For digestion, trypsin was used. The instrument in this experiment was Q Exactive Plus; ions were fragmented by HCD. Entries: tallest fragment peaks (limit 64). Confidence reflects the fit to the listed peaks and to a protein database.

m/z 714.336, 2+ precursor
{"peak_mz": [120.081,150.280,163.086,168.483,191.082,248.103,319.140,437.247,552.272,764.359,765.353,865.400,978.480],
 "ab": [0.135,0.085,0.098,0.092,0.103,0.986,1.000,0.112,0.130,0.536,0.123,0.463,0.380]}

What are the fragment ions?
y3 +YVR 437.25 | y4 +D 552.27 | y6 +PD 764.36 | y7 +T 865.40 | y8 +L 978.48 | b1 +[+43.0058]-F 191.08 | b2 +G 248.10 | b3 +A 319.14 | a1 163.09 | immonium F 120.08

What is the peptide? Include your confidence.
1) [+43.0058]-FGAMLTPDDYVR (confidence 90%)

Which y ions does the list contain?
y3, y4, y6, y7 and y8.